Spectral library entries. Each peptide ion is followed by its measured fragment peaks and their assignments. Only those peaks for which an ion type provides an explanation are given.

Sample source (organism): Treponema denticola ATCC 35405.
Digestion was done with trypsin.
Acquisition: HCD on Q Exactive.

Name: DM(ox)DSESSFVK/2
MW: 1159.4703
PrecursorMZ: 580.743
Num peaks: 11
120.081 34 Imm-F
129.102 100 y1-H2O
130.086 39 y1-NH3
147.113 54 y1
199.072 22 b2-CH4SO
246.182 13 y2
263.070 11 b2
314.099 11 b3-CH4SO
567.314 10 y5
783.392 10 y7
898.416 12 y8
Match probability: 99%

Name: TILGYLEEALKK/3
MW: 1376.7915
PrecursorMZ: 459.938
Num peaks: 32
129.102 29 y1-H2O
130.086 5 y1-NH3
136.076 61 Imm-Y
143.118 9 int LG-CO
147.113 6 y1
171.113 5 int LG
187.144 100 a2
193.097 13 int GY-CO
201.087 2 int EA
215.139 15 b2
221.092 6 int GY
241.082 2 int EE-H2O
242.187 6 int LK
243.134 7 int LE
257.197 3 y2-H2O
259.093 3 int EE
275.208 12 y2
312.119 4 int EEA-H2O
330.130 9 int EEA
334.176 8 int LGY
372.178 3 int LEE
388.292 5 y3
415.753 1 y7++
443.214 6 int LEEA
525.794 2 y9++
570.359 2 y5-H2O
588.371 6 y5
699.404 3 y6-H2O
717.414 14 y6
830.499 11 y7
993.570 2 y8
1050.582 6 y9
Match probability: 99%